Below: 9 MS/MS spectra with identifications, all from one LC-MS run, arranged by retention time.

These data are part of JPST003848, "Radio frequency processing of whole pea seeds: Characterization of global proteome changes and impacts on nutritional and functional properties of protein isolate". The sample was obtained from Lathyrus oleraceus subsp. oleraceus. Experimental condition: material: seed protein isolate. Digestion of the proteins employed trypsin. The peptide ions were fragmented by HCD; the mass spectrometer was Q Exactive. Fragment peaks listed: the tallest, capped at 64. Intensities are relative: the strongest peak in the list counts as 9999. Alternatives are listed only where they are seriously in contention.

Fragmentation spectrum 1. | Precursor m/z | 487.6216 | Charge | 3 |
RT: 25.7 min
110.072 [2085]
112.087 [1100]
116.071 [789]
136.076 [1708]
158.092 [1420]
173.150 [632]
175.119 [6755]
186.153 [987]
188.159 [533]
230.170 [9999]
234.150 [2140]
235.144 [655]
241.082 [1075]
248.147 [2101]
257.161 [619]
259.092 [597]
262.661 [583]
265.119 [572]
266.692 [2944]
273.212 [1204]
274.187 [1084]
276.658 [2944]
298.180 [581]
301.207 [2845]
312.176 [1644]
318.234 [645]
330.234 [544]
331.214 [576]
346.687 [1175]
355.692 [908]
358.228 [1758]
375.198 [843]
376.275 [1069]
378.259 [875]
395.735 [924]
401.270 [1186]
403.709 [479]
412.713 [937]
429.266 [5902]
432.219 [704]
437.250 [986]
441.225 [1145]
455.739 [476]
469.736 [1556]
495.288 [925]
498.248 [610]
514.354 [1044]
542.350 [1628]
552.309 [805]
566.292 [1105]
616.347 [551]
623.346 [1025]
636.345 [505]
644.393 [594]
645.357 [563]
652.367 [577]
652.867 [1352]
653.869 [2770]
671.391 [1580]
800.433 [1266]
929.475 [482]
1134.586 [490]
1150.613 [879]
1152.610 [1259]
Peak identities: 112.087 = imm(R-17), 158.092 = y1-17, 175.119 = y1, 230.170 = tag ion, 266.692 = y2^2, 273.212 = a1, 301.207 = b1, 331.214 = y3^2, 395.735 = y4^2, 401.270 = a2, 429.266 = b2, 514.354 = a3, 542.350 = b3, 616.347 = EEK(tmt) internal, 644.393 = y3-17, 671.391 = b4, 800.433 = b5, 929.475 = b6
Rank 1: (tmt)-AQIEEEK(tmt)R
Certainty: very high
Lower-ranked matches: none close
Mods: a TMT 6/10/11-plex tag on the N-terminus and a TMT 6/10/11-plex tag on K7 | Chemical formula: C57[13C]8H111N15[15N]2O20 | Precursor error: +2.0 ppm | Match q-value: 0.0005 | Species: Pisum sativum

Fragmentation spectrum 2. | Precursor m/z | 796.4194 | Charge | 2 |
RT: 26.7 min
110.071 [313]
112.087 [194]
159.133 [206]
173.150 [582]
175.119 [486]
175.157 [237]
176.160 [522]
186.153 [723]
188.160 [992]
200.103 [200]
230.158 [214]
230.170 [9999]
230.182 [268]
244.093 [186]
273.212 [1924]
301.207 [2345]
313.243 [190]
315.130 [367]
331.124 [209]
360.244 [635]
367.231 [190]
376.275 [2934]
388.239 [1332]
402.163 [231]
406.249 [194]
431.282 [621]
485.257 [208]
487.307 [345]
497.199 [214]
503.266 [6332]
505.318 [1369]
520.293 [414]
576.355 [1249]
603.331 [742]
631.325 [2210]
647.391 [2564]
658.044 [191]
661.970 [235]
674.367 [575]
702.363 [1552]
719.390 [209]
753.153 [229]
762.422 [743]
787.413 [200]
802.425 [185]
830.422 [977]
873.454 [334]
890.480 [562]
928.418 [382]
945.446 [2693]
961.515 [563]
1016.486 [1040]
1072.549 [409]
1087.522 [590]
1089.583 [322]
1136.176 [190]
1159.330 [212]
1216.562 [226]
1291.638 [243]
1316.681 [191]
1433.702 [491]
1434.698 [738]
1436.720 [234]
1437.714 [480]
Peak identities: 200.103 = QA internal, 230.170 = tag ion, 244.093 = DQ internal, 273.212 = a1, 301.207 = b1, 315.130 = DQA internal, 331.124 = SDQ internal, 360.244 = a2, 376.275 = y1, 388.239 = b2, 402.163 = SDQA internal, 485.257 = b3-18, 487.307 = y2-18, 503.266 = b3, 505.318 = y2, 576.355 = y3, 603.331 = a4, 631.325 = b4, 647.391 = y4, 674.367 = a5, 702.363 = b5, 762.422 = y5, 787.413 = parent-18^2, 802.425 = a6, 830.422 = b6, 873.454 = y6-17, 890.480 = y6, 928.418 = b7-17, 945.446 = b7, 961.515 = y7, 1016.486 = b8, 1072.549 = y8-17, 1087.522 = b9, 1089.583 = y8, 1216.562 = b10, 1291.638 = y10
Rank 1: (tmt)-ASDQAQDAAEK(tmt)
Certainty: very high
Lower-ranked matches: none close
Mods: a TMT 6/10/11-plex tag on the N-terminus and a TMT 6/10/11-plex tag on K11 | Chemical formula: C60[13C]8H112N16[15N]2O25 | Precursor error: -0.8 ppm | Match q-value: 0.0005 | Species: Pisum sativum

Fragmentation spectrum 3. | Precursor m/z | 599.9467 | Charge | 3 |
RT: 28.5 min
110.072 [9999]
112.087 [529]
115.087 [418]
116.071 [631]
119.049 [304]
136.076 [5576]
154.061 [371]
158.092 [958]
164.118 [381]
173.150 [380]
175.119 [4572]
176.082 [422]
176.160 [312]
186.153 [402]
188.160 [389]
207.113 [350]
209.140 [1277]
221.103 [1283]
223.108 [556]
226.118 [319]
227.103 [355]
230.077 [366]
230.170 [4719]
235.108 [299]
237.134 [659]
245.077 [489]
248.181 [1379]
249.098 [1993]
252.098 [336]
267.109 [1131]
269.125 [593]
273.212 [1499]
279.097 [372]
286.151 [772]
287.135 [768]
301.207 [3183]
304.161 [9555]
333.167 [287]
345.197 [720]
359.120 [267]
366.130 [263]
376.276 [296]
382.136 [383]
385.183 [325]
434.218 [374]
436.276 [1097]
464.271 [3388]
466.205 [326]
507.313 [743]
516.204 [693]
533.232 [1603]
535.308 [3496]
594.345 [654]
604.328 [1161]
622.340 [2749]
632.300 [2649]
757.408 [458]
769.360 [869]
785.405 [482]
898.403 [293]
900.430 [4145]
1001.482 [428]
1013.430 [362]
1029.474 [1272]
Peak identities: 110.072 = imm(H), 112.087 = imm(R-17), 136.076 = imm(Y), 158.092 = y1-17, 175.119 = y1, 207.113 = YA-28 internal, 209.140 = HV-28 internal, 230.077 = ND internal, 230.170 = tag ion, 235.108 = YA internal, 237.134 = HV internal, 245.077 = DE internal, 249.098 = EH-18 internal, 267.109 = EH internal, 273.212 = a1, 279.097 = YD internal, 286.151 = y2-18, 287.135 = y2-17, 301.207 = b1, 304.161 = y2, 359.120 = NDE internal, 366.130 = SYD internal, 382.136 = DEH internal, 385.183 = y6^2, 436.276 = a2, 464.271 = b2, 466.205 = HVND internal, 507.313 = a3, 516.204 = y4-17, 533.232 = y4, 535.308 = b3, 594.345 = a4, 604.328 = b4-18, 622.340 = b4, 632.300 = y5, 757.408 = a5, 769.360 = y6, 785.405 = b5, 898.403 = y7, 900.430 = b6, 1001.482 = a7, 1013.430 = y8, 1029.474 = b7
Rank 1: (tmt)-AYASYDEHVNDER
Certainty: very high
Lower-ranked matches: none close
Mods: a TMT 6/10/11-plex tag on the N-terminus | Chemical formula: C74[13C]4H113N20[15N]O28 | Precursor error: +0.8 ppm | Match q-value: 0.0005 | Species: Pisum sativum

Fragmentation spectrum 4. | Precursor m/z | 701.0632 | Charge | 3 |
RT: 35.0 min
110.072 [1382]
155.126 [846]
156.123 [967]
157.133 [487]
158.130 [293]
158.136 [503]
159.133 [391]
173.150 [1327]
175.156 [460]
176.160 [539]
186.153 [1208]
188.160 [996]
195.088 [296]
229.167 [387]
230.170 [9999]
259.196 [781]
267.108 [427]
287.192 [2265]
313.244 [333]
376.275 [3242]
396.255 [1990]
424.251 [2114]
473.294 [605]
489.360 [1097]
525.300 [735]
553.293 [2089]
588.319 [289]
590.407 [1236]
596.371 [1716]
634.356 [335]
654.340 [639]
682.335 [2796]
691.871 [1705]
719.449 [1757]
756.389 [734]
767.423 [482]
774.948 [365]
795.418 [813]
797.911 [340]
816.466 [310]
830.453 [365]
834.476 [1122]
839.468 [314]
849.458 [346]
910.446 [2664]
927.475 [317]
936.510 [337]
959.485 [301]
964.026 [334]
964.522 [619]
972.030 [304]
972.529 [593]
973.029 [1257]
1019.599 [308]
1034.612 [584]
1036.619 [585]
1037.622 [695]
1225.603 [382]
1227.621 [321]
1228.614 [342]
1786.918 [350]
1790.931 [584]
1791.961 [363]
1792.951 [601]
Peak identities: 110.072 = imm(H), 230.170 = tag ion, 259.196 = a1, 267.108 = HE internal, 287.192 = b1, 376.275 = y1, 396.255 = a2, 424.251 = b2, 473.294 = DK(tmt) internal, 489.360 = y2, 525.300 = a3, 553.293 = b3, 588.319 = DK(tmt)D internal, 590.407 = y3, 596.371 = y6^2, 634.356 = b7^2, 654.340 = a4, 682.335 = b4, 691.871 = b8^2, 719.449 = y4, 756.389 = b9^2, 767.423 = a5, 774.948 = y9^2, 795.418 = b5, 797.911 = b10-18^2, 816.466 = y5-18, 834.476 = y5, 839.468 = y10^2, 910.446 = b6
Rank 1: (tmt)-GHEEIDK(tmt)DETLK(tmt)
Certainty: very high
Lower-ranked matches: none close
Mods: a TMT 6/10/11-plex tag on the N-terminus, a TMT 6/10/11-plex tag on K7 and a TMT 6/10/11-plex tag on K12 | Chemical formula: C83[13C]12H156N19[15N]3O30 | Precursor error: +0.3 ppm | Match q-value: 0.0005 | Species: Pisum sativum

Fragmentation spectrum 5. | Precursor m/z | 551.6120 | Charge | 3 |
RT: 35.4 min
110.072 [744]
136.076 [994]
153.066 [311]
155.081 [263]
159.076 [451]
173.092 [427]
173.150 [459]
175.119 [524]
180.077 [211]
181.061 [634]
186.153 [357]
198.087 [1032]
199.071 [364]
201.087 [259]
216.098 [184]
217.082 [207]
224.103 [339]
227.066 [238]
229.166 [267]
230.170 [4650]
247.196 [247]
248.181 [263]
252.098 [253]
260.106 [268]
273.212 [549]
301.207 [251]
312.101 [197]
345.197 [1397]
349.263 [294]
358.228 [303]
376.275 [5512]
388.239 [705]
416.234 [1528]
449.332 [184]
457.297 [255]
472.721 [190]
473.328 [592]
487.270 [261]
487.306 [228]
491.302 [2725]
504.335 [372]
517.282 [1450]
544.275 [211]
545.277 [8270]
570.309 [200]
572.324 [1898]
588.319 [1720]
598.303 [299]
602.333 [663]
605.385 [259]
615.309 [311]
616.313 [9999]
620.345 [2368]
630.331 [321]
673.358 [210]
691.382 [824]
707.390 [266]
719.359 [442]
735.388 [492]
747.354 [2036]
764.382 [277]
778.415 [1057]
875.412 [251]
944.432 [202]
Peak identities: 159.076 = SA internal, 173.092 = AE-28 internal, 198.087 = QS-18 internal, 201.087 = AE internal, 216.098 = QS internal, 230.170 = tag ion, 260.106 = MQ internal, 345.197 = b1, 376.275 = y1, 388.239 = a2, 416.234 = b2, 491.302 = y2, 517.282 = a3, 545.277 = b3, 588.319 = a4, 598.303 = b4-18, 602.333 = y3-18, 616.313 = b4, 620.345 = y3, 691.382 = y4, 719.359 = a5, 747.354 = b5, 778.415 = y5, 875.412 = b6, 944.432 = b7-18
Rank 1: (tmt)-DAEAMQSAEDK(tmt)
Certainty: very high
Lower-ranked matches: none close
Mods: a TMT 6/10/11-plex tag on the N-terminus and a TMT 6/10/11-plex tag on K11 | Chemical formula: C62[13C]8H115N15[15N]2O26S | Precursor error: +0.8 ppm | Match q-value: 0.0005 | Species: Pisum sativum

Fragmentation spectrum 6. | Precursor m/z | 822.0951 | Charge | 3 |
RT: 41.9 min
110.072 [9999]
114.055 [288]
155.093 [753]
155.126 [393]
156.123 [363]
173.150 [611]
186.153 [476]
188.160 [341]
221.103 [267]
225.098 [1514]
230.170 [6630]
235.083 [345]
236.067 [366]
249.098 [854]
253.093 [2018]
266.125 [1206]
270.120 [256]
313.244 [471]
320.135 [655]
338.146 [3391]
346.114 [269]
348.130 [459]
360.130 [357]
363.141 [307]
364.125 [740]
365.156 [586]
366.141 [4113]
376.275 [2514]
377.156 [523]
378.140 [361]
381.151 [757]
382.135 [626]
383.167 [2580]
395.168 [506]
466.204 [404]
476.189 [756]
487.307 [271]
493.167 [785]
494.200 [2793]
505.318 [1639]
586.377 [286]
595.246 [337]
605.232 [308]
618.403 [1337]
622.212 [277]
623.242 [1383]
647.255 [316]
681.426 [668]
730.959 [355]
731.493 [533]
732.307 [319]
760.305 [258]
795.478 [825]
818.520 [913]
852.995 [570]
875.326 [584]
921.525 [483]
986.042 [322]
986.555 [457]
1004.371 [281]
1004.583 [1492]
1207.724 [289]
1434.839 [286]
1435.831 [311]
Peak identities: 110.072 = imm(H), 114.055 = b1, 225.098 = DH-28 internal, 230.170 = tag ion, 253.093 = DH internal, 266.125 = HQ internal, 338.146 = a3, 348.130 = b3-18, 364.125 = EHD-18 internal, 366.141 = b3, 376.275 = y1, 377.156 = HQE-18 internal, 381.151 = DHQ internal, 382.135 = EHD internal, 395.168 = HQE internal, 466.204 = a4, 476.189 = b4-18, 487.307 = y2-18, 494.200 = b4, 505.318 = y2, 586.377 = EVK(tmt) internal, 595.246 = a5, 605.232 = b5-18, 618.403 = y3, 623.242 = b5, 681.426 = y8^2, 730.959 = y9^2, 731.493 = y4, 732.307 = a6, 760.305 = b6, 795.478 = y10^2, 818.520 = y5, 852.995 = y11^2, 875.326 = b7, 921.525 = y12^2, 986.042 = y13^2, 1004.371 = b8, 1004.583 = y7
Rank 1: (ac)-ADHQEHDEVK(tmt)GESLLEK(tmt)
Certainty: very high
Lower-ranked matches: none close
Mods: acetylation on the N-terminus, a TMT 6/10/11-plex tag on K10 and a TMT 6/10/11-plex tag on K17 | Chemical formula: C100[13C]8H172N26[15N]2O37 | Precursor error: -0.5 ppm | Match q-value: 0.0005 | Species: Pisum sativum

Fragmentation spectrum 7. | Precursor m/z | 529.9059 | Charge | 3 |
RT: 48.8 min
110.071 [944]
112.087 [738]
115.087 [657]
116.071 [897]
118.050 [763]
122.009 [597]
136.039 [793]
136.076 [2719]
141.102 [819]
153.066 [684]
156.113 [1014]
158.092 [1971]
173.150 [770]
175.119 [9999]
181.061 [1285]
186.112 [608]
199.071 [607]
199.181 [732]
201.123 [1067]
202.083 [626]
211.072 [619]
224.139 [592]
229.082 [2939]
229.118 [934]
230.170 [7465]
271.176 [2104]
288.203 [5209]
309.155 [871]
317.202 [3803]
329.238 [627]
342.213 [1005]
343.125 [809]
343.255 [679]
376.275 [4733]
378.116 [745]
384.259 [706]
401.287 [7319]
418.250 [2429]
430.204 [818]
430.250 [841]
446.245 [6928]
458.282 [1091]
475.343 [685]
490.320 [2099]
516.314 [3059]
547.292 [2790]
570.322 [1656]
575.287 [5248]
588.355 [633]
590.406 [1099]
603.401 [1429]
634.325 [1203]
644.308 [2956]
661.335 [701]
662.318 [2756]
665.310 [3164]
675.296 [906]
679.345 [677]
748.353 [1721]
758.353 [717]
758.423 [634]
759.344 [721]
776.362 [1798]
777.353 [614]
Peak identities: 112.087 = imm(R-17), 158.092 = y1-17, 175.119 = y1, 201.123 = DL-28 internal, 202.083 = SN internal, 229.118 = DL internal, 230.170 = tag ion, 271.176 = y2-17, 288.203 = y2, 317.202 = b1, 378.116 = C[+45.9877]DL internal, 384.259 = y3-17, 401.287 = y3, 418.250 = a2, 446.245 = b2, 516.314 = y4, 547.292 = a3, 575.287 = b3, 634.325 = a4, 644.308 = b4-18, 662.318 = b4, 665.310 = y5, 748.353 = y6-64, 758.353 = b5-18, 776.362 = b5
Rank 1: [+229.1629]-SEESNM[+15.9949]C[+45.9877]DLLR
Certainty: high
Lower-ranked matches: none close

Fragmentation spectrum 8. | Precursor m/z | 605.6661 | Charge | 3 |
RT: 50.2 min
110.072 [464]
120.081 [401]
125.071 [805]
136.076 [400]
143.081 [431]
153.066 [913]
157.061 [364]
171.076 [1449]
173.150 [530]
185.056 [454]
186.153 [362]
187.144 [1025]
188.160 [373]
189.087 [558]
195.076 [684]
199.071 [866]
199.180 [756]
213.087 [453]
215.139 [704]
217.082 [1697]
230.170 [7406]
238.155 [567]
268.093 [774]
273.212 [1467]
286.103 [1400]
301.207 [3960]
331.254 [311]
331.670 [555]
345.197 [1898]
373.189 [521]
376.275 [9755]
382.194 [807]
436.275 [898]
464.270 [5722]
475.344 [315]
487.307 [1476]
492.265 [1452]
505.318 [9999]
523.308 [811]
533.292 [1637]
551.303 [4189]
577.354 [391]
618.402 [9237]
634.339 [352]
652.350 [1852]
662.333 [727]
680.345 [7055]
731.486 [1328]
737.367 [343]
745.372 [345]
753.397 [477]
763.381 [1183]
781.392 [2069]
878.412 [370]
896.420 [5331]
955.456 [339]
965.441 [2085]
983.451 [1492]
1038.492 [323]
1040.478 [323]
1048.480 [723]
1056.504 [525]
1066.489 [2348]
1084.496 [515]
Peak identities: 136.076 = imm(Y), 171.076 = ST-18 internal, 187.144 = TI-28 internal, 189.087 = ST internal, 199.071 = SE-18 internal, 215.139 = TI internal, 217.082 = SE internal, 230.170 = tag ion, 273.212 = a1, 301.207 = b1, 376.275 = y1, 436.275 = a2, 464.270 = b2, 487.307 = y2-18, 505.318 = y2, 523.308 = a3, 533.292 = b3-18, 551.303 = b3, 618.402 = y3, 652.350 = a4, 662.333 = b4-18, 680.345 = b4, 731.486 = y4, 753.397 = a5, 763.381 = b5-18, 781.392 = b5, 878.412 = b6-18, 896.420 = b6, 955.456 = a7, 965.441 = b7-18, 983.451 = b7, 1056.504 = a8, 1066.489 = b8-18, 1084.496 = b8
Rank 1: (tmt)-AYSETDSTILEK(tmt)
Certainty: very high
Lower-ranked matches: none close
Mods: a TMT 6/10/11-plex tag on the N-terminus and a TMT 6/10/11-plex tag on K12 | Chemical formula: C74[13C]8H133N15[15N]2O28 | Precursor error: +2.7 ppm | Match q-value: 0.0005 | Species: Pisum sativum

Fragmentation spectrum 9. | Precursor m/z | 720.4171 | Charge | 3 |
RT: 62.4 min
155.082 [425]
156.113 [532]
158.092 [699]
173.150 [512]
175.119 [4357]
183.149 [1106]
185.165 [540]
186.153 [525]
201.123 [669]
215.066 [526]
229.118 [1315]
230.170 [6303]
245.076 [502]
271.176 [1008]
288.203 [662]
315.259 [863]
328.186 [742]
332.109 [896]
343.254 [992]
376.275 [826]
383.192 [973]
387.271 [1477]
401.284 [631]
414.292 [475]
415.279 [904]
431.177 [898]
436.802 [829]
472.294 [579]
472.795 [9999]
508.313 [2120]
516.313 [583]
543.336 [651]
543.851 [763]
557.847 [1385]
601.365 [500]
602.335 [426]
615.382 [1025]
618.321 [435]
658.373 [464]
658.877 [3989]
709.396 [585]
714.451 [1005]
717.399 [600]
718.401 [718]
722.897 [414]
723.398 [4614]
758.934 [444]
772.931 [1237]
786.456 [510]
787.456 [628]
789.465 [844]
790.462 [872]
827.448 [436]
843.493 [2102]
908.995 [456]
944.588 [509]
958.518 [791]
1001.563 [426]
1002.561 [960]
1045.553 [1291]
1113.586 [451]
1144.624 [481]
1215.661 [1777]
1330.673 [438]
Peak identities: 158.092 = y1-17, 175.119 = y1, 201.123 = EV-28 internal, 229.118 = EV internal, 230.170 = tag ion, 245.076 = ED internal, 271.176 = y2-17, 288.203 = y2, 315.259 = a1, 328.186 = EVV internal, 332.109 = SDE internal, 343.254 = b1, 387.271 = y3, 415.279 = b3^2, 431.177 = VSDE internal, 472.795 = b4^2, 508.313 = b5^2, 516.313 = y4, 557.847 = b6^2, 601.365 = b7^2, 602.335 = K(tmt)ED internal, 615.382 = y5, 658.877 = b8^2, 714.451 = y6, 723.398 = b9^2, 772.931 = b10^2, 843.493 = y7, 908.995 = y14^2, 944.588 = b4, 958.518 = y8, 1045.553 = y9, 1144.624 = y10, 1215.661 = y11, 1330.673 = y12
Rank 1: (tmt)-LK(tmt)EDAVSDEVVEVIR
Certainty: very high
Lower-ranked matches: none close
Mods: a TMT 6/10/11-plex tag on the N-terminus and a TMT 6/10/11-plex tag on K2 | Chemical formula: C89[13C]8H165N21[15N]2O31 | Precursor error: +2.0 ppm | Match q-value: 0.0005 | Species: Pisum sativum